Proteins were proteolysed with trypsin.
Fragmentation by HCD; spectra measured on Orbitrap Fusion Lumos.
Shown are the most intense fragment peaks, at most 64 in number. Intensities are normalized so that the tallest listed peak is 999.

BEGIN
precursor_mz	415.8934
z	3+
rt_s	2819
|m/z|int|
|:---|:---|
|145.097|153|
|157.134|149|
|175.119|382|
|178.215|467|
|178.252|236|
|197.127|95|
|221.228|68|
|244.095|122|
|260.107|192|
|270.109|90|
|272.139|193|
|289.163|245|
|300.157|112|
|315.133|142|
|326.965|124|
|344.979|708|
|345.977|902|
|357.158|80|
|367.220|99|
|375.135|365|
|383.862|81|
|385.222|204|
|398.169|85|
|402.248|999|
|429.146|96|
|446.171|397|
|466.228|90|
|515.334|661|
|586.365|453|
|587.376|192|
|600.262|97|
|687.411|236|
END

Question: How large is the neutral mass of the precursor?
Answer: 1244.658 Da; that is (m/z − 1.00728) times 3.

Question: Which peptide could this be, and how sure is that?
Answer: MQDAITAILNR - 99%

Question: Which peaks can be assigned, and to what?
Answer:
175.119	y1
289.163	y2
402.248	y3
515.334	y4
586.365	y5
687.411	y6
260.107	b2
375.135	b3
446.171	b4
272.139	y2-NH3
385.222	y3-NH3
429.146	b4-NH3
244.095	internal-QD
300.157	internal-DAI
315.133	internal-QDA

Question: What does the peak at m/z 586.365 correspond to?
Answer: m/z 586.365 is due to y5, that is, the last 5 residues (AILNR), charge 1+.

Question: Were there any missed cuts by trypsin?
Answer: No, none.